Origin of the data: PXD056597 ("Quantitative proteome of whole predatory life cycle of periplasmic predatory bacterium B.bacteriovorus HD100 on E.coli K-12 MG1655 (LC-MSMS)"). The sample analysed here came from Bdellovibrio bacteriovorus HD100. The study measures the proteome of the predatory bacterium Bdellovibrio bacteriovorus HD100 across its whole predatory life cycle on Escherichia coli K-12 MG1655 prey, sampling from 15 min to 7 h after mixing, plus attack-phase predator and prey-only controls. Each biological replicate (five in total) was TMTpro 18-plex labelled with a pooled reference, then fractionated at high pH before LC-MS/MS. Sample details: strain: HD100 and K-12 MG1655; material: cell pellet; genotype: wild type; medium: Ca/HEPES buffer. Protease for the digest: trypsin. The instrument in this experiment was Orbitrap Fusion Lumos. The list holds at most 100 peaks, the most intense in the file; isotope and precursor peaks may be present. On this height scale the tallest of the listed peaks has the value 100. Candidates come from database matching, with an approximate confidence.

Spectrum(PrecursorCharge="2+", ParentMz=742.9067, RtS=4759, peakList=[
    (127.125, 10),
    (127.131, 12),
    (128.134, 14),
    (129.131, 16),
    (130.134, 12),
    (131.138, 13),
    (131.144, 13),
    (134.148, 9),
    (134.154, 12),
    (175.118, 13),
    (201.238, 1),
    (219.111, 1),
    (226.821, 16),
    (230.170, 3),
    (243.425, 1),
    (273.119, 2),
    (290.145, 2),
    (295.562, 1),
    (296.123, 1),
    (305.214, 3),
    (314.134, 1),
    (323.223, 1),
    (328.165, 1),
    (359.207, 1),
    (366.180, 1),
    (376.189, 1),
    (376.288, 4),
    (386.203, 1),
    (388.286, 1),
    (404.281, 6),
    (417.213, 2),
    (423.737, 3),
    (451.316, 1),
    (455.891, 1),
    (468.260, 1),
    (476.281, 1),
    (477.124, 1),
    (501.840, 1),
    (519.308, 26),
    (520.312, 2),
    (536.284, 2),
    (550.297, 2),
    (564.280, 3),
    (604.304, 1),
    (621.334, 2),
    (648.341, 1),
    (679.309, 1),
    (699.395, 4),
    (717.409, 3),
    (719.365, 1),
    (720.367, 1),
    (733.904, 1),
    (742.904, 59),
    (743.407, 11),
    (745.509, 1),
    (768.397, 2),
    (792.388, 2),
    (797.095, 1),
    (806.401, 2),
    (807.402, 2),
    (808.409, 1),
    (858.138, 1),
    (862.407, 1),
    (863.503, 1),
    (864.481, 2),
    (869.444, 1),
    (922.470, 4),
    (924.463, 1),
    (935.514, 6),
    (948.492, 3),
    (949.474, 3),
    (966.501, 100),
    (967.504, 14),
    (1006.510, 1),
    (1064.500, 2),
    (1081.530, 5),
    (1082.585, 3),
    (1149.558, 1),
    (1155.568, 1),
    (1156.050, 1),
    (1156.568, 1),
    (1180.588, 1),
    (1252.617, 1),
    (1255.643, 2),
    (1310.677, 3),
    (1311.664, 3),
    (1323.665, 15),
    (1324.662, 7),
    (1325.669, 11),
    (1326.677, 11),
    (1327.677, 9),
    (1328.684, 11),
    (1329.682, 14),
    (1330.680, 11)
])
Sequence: [+304.2071]-VDPTFAFIDR 99%
Elemental formula: C63[13C]7H106N14[15N]2O19 | Precursor error: -0.5 ppm | Share of listed intensity explained: 71% | Organism: Bdellovibrio bacteriovorus | Precursor neutral mass: 1483.799 Da | Order not fixed by the main ion series: none
Interpreted peaks:
reporter	127.125
reporter	127.131
reporter	128.134
reporter	129.131
reporter	130.134
reporter	131.138
reporter	131.144
reporter	134.148
reporter	134.154
y_1	175.118
int FA	219.111
y_2-NH3	273.119
y_2	290.145
int DPT-H2O	296.123
cleaved tag	305.214
int DPT	314.134
int FAF	366.180
y_6-NH3++	376.189
a_1	376.288
y_3-NH3	386.203
b_1	404.281
int PTFA	417.213
b_2	519.308
b_2 iso1	520.312
y_4	550.297
int PTFAF	564.280
y_5-NH3	604.304
y_5	621.334
b_4-H2O	699.395
b_4	717.409
p-H2O++	733.904
p++	742.904
p++ iso1	743.407
y_6	768.397
b_5	864.481
y_7	869.444
b_6	935.514
y_8-H2O	948.492
y_8-NH3	949.474
y_8	966.501
y_8 iso1	967.504
y_9-NH3	1064.500
y_9	1081.530
b_7	1082.585